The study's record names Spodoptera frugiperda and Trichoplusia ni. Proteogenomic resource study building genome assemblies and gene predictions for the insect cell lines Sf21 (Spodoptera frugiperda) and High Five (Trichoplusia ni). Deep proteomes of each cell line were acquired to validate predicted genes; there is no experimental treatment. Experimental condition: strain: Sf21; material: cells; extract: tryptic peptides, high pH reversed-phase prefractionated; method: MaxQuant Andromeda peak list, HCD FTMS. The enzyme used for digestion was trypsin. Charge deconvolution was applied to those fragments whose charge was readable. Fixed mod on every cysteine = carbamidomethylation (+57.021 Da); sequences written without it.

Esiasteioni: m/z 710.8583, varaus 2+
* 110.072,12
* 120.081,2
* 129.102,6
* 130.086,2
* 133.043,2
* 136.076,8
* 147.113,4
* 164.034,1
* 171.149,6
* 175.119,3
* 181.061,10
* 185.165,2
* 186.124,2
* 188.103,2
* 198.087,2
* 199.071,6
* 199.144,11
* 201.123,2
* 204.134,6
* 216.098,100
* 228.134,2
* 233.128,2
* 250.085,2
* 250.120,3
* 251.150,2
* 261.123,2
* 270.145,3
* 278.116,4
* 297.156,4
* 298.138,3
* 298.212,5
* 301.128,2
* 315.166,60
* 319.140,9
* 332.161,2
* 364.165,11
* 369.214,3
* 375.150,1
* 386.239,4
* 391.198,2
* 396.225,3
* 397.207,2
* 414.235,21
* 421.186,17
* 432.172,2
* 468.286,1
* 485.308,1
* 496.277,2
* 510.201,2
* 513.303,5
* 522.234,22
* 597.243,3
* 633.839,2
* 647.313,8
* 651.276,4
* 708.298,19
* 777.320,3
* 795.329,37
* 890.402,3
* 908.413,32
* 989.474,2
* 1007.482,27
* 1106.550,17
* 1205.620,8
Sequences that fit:
1. SQVVVISGETGCGK 0.99
Intensity explained: 83%
Measured neutral mass: 1419.702 Da
Residues the ladder does not order: S1-Q2
Peak identities:
* 110.072,12 unknown
* 120.081,2 unknown
* 129.102,6 y1-H2O+
* 130.086,2 y1-NH3+
* 133.043,2 immonium C(cam)
* 136.076,8 unknown
* 147.113,4 y1+
* 164.034,1 unknown
* 171.149,6 int(VV-CO)
* 175.119,3 unknown
* 181.061,10 unknown
* 185.165,2 unknown
* 186.124,2 y2-H2O+
* 188.103,2 a2+
* 198.087,2 b2-H2O+
* 199.071,6 b2-NH3+
* 199.144,11 int(VV)
* 201.123,2 int(IS)
* 204.134,6 y2+
* 216.098,100 b2+
* 228.134,2 int(QV)
* 233.128,2 unknown
* 250.085,2 unknown
* 250.120,3 unknown
* 251.150,2 unknown
* 261.123,2 unknown
* 270.145,3 unknown
* 278.116,4 unknown
* 297.156,4 b3-H2O+
* 298.138,3 b3-NH3+
* 298.212,5 int(VVV)
* 301.128,2 unknown
* 315.166,60 b3+
* 319.140,9 unknown
* 332.161,2 unknown
* 364.165,11 y3+
* 369.214,3 unknown
* 375.150,1 int(SGET)
* 386.239,4 a4+
* 391.198,2 unknown
* 396.225,3 b4-H2O+
* 397.207,2 b4-NH3+
* 414.235,21 b4+
* 421.186,17 y4+
* 432.172,2 unknown
* 468.286,1 unknown
* 485.308,1 a5+
* 496.277,2 b5-NH3+
* 510.201,2 unknown
* 513.303,5 b5+
* 522.234,22 y5+
* 597.243,3 unknown
* 633.839,2 unknown
* 647.313,8 unknown
* 651.276,4 y6+
* 708.298,19 y7+
* 777.320,3 y8-H2O+
* 795.329,37 y8+
* 890.402,3 y9-H2O+
* 908.413,32 y9+
* 989.474,2 y10-H2O+
* 1007.482,27 y10+
* 1106.550,17 y11+
* 1205.620,8 y12+